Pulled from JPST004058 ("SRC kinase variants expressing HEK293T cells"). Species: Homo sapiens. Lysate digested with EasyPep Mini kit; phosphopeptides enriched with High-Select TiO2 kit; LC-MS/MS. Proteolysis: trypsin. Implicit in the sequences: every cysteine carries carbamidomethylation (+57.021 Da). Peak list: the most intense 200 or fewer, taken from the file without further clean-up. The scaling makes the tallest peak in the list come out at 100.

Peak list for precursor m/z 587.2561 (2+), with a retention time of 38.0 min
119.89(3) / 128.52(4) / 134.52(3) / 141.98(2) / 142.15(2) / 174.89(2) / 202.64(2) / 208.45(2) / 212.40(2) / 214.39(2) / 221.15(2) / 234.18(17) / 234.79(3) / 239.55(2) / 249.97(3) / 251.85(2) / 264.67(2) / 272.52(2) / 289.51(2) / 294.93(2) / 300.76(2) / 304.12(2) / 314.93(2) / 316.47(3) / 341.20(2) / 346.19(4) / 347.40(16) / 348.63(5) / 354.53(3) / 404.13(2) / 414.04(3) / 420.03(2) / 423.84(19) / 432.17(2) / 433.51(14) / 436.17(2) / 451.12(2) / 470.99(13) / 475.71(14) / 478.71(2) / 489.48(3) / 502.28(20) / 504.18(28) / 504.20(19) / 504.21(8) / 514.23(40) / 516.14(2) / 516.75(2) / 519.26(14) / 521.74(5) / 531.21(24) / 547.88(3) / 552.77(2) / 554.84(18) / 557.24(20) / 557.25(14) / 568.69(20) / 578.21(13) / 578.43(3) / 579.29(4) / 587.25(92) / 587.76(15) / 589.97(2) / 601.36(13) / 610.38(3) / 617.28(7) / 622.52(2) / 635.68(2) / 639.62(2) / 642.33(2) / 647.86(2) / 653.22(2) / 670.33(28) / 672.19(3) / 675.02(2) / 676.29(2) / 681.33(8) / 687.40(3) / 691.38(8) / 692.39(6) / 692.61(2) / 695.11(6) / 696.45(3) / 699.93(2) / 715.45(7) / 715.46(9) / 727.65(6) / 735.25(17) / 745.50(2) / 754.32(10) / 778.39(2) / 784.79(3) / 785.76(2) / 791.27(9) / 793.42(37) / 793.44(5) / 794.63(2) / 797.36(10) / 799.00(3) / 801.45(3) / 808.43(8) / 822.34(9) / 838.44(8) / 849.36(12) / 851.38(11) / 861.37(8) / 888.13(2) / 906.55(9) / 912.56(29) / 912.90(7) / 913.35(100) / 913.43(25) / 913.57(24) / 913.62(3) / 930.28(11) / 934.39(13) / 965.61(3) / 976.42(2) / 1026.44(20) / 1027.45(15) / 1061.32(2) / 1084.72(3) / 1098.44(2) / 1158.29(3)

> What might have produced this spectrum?
FLY[Phospho]LYCSK, probability 0.95

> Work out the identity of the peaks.
y4 (557.24), y5 (670.33), y6 (913.35), y7 (1026.44), b3 (504.20), b4 (617.28), y7 M+1 (1027.45)

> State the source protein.
Autophagy-related protein 2 homolog B (ATG2B, Q96BY7), residues 1662 to 1669.

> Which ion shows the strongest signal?
m/z 913.35 is identified as y6, representing the last 6 residues (YLYCSK), charge 1+.